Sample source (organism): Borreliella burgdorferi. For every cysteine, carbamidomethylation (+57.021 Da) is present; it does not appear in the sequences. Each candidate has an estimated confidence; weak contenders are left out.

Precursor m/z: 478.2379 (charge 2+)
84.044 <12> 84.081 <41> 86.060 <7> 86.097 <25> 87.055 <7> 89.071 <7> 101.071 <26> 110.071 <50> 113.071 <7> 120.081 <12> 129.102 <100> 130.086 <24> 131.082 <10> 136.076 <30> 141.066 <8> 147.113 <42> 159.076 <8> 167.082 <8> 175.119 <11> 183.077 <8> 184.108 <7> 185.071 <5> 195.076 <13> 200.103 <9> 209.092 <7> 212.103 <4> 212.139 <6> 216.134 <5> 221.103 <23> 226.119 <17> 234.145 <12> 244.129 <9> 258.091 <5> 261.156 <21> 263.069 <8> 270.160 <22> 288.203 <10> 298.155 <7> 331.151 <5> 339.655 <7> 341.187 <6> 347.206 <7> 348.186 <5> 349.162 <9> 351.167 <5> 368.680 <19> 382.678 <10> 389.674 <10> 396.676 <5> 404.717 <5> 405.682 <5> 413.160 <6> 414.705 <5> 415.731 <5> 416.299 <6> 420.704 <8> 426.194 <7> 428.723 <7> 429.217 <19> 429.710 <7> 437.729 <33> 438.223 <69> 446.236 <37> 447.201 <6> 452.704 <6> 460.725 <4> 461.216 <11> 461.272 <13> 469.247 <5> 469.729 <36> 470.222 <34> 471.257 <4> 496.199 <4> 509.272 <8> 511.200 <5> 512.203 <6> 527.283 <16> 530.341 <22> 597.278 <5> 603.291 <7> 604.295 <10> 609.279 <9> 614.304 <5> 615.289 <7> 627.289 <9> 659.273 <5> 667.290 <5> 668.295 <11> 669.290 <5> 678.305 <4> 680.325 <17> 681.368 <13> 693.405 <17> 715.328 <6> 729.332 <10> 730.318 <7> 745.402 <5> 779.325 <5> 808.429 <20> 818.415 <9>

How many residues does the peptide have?
The peptide is 7 residues long.

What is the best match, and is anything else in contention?
1. M[Oxidation]DYNKLR (0.99)

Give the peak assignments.
y(1) at 175.119 | y(2) at 288.203 | y(3) at 416.299 | y(4) at 530.341 | y(5) at 693.405 | y(5)++ at 347.206 | y(6) at 808.429 | y(6)++ at 404.717 | b(2) at 263.069 | parent-CH4SO++ at 446.236 | imm(K-NH3) at 84.081 | imm(L/I) at 86.097 | imm(N) at 87.055 | imm(Y) at 136.076

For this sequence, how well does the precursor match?
The calculated m/z is 478.2369, so the error is +2.0 ppm.

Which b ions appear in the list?
b2.

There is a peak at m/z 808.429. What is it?
m/z 808.429 is identified as y(6), representing the last 6 residues (DYNKLR), charge 1+.

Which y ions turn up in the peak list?
y1, y2, y3, y4, y5 and y6.